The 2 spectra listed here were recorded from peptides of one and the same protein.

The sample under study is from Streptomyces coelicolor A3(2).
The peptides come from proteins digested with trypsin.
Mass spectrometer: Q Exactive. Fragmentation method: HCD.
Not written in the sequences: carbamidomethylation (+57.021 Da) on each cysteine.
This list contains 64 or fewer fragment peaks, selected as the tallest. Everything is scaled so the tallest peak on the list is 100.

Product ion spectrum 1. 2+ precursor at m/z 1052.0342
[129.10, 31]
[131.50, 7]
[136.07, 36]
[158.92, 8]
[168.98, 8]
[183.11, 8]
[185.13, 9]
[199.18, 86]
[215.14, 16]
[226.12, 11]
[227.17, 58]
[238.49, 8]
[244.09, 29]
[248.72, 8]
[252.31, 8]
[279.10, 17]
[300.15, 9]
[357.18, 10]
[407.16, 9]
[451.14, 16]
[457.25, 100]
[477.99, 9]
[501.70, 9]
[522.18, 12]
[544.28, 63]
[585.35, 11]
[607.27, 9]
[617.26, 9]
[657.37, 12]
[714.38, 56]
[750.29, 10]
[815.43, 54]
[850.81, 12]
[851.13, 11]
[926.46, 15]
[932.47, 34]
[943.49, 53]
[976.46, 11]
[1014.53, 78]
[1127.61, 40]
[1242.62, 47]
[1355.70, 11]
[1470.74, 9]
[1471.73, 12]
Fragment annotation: 457.25 (y4), 544.28 (y5), 657.37 (y6), 714.38 (y7), 815.43 (y8), 943.49 (y9), 1014.53 (y10), 1127.61 (y11), 1470.74 (y14), 227.17 (b2), 976.46 (b9), 199.18 (a2), 185.13 (IA internal), 226.12 (PQ internal), 244.09 (AGD internal), 279.10 (DY internal), 300.15 (DLA internal), 357.18 (IAGD internal), 451.14 (GDYD internal), 136.07 (imm Y), 1471.73 (y14 iso1)
Rank 1: LIAGDYDIDLAQTGLSPQGR (prob. 0.99)

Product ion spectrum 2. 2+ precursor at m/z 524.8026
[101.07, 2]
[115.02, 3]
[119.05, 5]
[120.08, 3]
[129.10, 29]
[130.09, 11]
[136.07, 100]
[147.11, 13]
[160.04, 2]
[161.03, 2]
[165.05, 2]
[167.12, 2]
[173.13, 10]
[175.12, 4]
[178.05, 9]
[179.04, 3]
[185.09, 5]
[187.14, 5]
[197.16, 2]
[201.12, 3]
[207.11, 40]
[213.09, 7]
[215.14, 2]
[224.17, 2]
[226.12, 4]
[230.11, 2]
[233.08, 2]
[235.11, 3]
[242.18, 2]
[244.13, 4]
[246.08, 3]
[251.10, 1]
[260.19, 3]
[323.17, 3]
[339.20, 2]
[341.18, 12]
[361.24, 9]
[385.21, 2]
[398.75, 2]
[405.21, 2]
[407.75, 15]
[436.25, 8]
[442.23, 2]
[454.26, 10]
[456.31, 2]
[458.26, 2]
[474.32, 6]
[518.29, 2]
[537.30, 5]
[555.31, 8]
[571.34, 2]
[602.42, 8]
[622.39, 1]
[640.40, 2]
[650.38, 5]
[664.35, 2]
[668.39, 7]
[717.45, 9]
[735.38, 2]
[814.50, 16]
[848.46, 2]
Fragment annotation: 147.11 (y1), 260.19 (y2), 361.24 (y3), 474.32 (y4), 602.42 (y5), 717.45 (y6), 814.50 (y7), 407.75 (y7++), 235.11 (b2), 129.10 (y1-H2O), 130.09 (y1-NH3), 242.18 (y2-H2O), 456.31 (y4-H2O), 398.75 (y7-H2O++), 207.11 (a2), 185.09 (PD-CO internal), 187.14 (IT-CO internal), 213.09 (PD internal), 215.14 (IT internal), 244.13 (DK internal), 341.18 (PDK internal), 454.26 (PDKI internal), 458.26 (DKIT internal), 555.31 (PDKIT internal), 668.39 (PDKITI internal), 136.07 (imm Y)
Rank 1: AYPDKITIK (prob. 0.99)

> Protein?
Oligopeptide-binding lipoprotein (SCO5477, O86572).

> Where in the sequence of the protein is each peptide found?
AYPDKITIK (279-287), LIAGDYDIDLAQTGLSPQGR (299-318).

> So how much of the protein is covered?
5% (29 of 600 residues).